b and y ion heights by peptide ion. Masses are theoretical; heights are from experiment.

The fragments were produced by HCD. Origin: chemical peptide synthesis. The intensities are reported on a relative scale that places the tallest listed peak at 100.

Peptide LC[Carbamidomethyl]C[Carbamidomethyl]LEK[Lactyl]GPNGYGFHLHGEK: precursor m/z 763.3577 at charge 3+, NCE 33
147.113	100	y1
333.177	80	y3
360.693	14	y6++
462.738	15	y8++
470.236	86	y4
572.780	41	y10++
583.320	48	y5
720.379	53	y6
867.447	25	y7
924.469	66	y8
1087.532	39	y9
1144.553	95	y10

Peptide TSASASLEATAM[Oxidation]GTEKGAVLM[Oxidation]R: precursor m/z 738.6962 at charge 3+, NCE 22
189.087	13	b2
260.124	6	b3
347.156	10	b4
418.193	10	b5
505.225	4	b6
539.290	3	y10++
612.807	4	y11++
618.309	3	b7
648.326	10	y12++
662.365	3	y6
698.850	25	y13++
734.368	39	y14++
747.352	3	b8
798.890	69	y15++
855.432	44	y16++
890.425	4	b19++
898.948	100	y17++
934.466	42	y18++
977.982	56	y19++
1013.501	48	y20++
1057.017	8	y21++

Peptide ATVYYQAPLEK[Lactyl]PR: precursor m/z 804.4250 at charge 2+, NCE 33
173.092	3	b2
175.119	100	y1
272.172	15	y2
406.237	4	y6++
472.288	6	y3
587.317	4	y9++
811.467	41	y6
882.504	25	y7
1010.563	13	y8
1173.626	16	y9
1336.678	9	b11
1336.690	9	y10

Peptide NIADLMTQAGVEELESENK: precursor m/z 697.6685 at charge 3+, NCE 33
147.113	11	y1
228.134	47	b2
261.156	42	y2
299.171	12	b3
390.198	100	y3
414.198	29	b4
477.230	52	y4
527.282	14	b5
567.270	24	y10++
606.273	34	y5
658.323	15	b6
719.357	35	y6
759.371	6	b7
848.400	30	y7
887.429	8	b8
977.442	66	y8
1015.488	10	b10
1076.511	9	y9
1133.532	34	y10
1204.569	28	y11

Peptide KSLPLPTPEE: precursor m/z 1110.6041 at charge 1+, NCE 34
216.134	1	b2
277.103	2	y2
329.218	9	b3
374.156	100	y3
426.271	10	b4
475.203	8	y4
539.355	35	b5
572.256	57	y5
636.408	3	b6
685.340	6	y6
737.456	18	b7
782.393	29	y7
895.477	7	y8
963.551	4	b9

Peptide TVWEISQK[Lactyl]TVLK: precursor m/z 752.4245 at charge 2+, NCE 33
147.113	18	y1
201.123	34	b2
260.197	17	y2
359.265	10	y3
387.203	17	b3
438.263	1	y7++
460.313	24	y4
494.806	1	y8++
516.245	25	b4
629.329	4	b5
660.429	19	y5
788.488	17	y6
844.420	4	b7
875.520	100	y7
988.604	85	y8
1044.536	3	b8
1117.646	50	y9
1303.726	42	y10

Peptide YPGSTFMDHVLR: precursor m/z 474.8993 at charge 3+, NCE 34
175.119	44	y1
261.123	7	b2
262.669	28	y4++
288.203	35	y2
318.145	9	b3
320.182	7	y5++
385.703	14	y6++
387.271	43	y3
459.237	32	y7++
509.761	22	y8++
524.330	100	y4
553.277	17	y9++
581.787	39	y10++
630.314	9	y11++
639.357	79	y5
770.398	90	y6
899.360	2	b8
917.466	62	y7
1018.514	20	y8
1105.546	13	y9
1162.567	27	y10

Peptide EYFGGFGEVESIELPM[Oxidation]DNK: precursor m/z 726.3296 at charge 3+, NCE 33
147.113	4	y1
261.156	13	y2
293.113	11	b2
310.639	11	y5++
367.181	2	y6++
376.183	9	y3
440.182	2	b3
497.203	1	b4
523.218	7	y4
554.225	2	b5
620.271	100	y5
701.293	6	b6
733.355	26	y6
758.314	4	b7
862.398	32	y7
887.357	14	b8
975.482	8	y8
986.425	8	b9
1062.514	13	y9
1115.468	3	b10
1191.556	7	y10
1202.500	4	b11
1290.625	2	y11

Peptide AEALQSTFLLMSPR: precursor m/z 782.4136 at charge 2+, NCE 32
175.119	7	y1
201.087	52	b2
272.124	89	b3
272.172	16	y2
359.204	32	y3
385.208	13	b4
490.244	24	y4
603.328	27	y5
716.412	26	y6
863.481	37	y7
964.528	35	y8
1051.560	100	y9
1179.619	66	y10
1292.703	17	y11
1363.740	8	y12

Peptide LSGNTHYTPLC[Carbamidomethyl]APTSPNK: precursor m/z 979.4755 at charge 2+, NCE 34
147.113	16	y1
201.123	21	b2
258.145	13	b3
372.188	12	b4
445.241	22	y4
486.233	9	b9++
849.401	30	b16++
922.933	12	y17++
971.458	23	b9
1244.573	69	b11
1315.610	100	b12
1485.715	34	y13
1600.742	25	b15
1697.795	36	b16

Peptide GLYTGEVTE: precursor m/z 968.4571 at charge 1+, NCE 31
148.060	15	y1
171.113	21	b2
249.108	100	y2
334.176	68	b3
348.177	22	y3
435.224	69	b4
477.219	9	y4
492.245	26	b5
621.288	94	b6
635.288	15	y6
720.356	37	b7
821.404	12	b8